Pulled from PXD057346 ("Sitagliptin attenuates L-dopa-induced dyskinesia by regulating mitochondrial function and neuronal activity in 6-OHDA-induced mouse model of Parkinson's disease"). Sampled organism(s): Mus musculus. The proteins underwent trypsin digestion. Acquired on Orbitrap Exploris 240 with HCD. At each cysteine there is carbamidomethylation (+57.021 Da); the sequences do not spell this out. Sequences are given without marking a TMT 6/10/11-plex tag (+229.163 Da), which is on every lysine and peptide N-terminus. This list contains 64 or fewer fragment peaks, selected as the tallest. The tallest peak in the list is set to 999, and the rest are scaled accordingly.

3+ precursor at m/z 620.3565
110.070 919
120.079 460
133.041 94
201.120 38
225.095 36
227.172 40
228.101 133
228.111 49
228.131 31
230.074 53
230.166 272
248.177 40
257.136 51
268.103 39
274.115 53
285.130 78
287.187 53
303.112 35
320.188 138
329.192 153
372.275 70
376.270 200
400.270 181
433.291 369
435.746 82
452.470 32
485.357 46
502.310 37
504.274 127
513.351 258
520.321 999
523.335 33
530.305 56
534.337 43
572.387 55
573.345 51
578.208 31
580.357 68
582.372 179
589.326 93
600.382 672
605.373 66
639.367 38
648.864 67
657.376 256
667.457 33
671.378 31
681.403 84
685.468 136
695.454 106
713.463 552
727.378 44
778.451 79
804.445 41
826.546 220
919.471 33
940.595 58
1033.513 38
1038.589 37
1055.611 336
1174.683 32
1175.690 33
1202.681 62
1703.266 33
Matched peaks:
- y_1+ +K, 376.270
- y_2+ +G, 433.291
- y_3+ +S, 520.321
- y_4+ +H, 657.376
- y_4++, 329.192
- y_5+ +F, 804.445
- y_6+ +D, 919.471
- y_7+ +N, 1033.513
- b_1+ +G, 287.187
- b_2+ +L, 400.270
- b_3+ +L, 513.351
- b_4+ +S, 600.382
- b_5+ +L, 713.463
- b_6+ +L, 826.546
- b_7+ +N, 940.595
- b_8+ +D, 1055.611
- b_9+ +F, 1202.681
- y_3-H2O+, 502.310
- y_4-H2O+, 639.367
- y_4-H2O++, 320.188
- b_4-H2O+, 582.372
- b_5-H2O+, 695.454
- b_8-NH3+, 1038.589
- a_2+, 372.275
- a_3+, 485.357
- a_4+, 572.387
- a_5+, 685.468
- a_9+, 1174.683
- internal-LS, 201.120
- internal-HS, 225.095
- internal-LL, 227.172
- internal-LN, 228.131
- internal-ND, 230.074
- internal-FH-CO, 257.136
- internal-FH, 285.130
- immonium H, 110.070
- immonium F, 120.079
- intact tag, 230.166
- a_9+ isotope, 1175.690
Ranked matches:
- GLLSLLNDFHSGK, 99%
Chemical formula: C79[13C]8H141N19[15N]2O23
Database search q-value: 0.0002
Protein: Coiled-coil domain containing 28A (Ccdc28a, Q8CEI3)
Position in protein: 91-103
Species: Mus musculus